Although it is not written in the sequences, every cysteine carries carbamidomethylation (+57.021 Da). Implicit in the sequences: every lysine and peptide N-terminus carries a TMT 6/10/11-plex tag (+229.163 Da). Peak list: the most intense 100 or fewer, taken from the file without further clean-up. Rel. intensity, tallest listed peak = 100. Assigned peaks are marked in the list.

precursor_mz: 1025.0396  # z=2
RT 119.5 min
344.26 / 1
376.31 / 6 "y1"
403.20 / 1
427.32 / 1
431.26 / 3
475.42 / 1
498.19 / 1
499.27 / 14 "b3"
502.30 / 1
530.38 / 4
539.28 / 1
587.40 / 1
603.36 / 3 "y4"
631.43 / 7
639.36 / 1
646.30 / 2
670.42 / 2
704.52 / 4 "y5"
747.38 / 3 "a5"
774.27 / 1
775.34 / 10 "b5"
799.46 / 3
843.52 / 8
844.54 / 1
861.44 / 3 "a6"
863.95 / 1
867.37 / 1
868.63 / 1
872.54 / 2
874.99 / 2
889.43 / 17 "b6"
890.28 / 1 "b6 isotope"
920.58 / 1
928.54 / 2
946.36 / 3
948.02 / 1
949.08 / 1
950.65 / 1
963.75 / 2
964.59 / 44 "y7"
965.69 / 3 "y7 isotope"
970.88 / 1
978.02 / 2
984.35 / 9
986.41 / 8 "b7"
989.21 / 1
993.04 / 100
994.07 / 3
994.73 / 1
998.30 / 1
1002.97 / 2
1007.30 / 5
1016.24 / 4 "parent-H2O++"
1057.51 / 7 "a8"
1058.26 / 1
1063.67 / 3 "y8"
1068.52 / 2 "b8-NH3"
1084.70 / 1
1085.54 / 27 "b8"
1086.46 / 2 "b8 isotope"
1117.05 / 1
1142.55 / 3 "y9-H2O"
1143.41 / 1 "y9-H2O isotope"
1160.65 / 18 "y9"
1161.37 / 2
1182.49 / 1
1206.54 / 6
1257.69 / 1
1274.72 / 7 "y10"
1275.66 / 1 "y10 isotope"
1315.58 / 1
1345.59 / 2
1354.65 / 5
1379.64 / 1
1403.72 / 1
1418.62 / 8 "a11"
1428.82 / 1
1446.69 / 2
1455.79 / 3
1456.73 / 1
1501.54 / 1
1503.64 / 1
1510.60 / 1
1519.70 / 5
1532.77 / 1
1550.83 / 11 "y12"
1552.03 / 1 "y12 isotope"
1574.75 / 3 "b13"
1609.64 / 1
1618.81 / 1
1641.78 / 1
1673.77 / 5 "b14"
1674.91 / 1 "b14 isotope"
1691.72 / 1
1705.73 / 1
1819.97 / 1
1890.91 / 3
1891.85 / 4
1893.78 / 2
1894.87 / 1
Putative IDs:
* DGD[Dehydrated]FENPVPYTGAVK | 0.45
* D[Dehydrated]GDFENPVPYTGAVK | 0.45
Protein's organism: Homo sapiens
Observed mass: 2048.065 Da

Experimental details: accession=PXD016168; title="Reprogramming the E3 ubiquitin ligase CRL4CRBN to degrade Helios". Sample: Homo sapiens. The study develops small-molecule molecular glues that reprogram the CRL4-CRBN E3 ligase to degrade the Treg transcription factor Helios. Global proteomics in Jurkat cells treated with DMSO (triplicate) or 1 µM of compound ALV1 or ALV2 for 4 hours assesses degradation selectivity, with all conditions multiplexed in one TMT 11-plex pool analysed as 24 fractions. Experimental condition: run type: fraction series; strain: Jurkat; material: cells; health: T-cell acute lymphoblastic leukemia cell line; time: 4 hours; tmt channels: vehicle (DMSO) x3, ALV1 1 µM, ALV2 1 µM; fraction: 7. Protein digestion was performed with trypsin. Fragmentation by CID; spectra measured on Orbitrap Fusion Lumos. Low-resolution MS/MS; allow 0.5 m/z on fragment masses.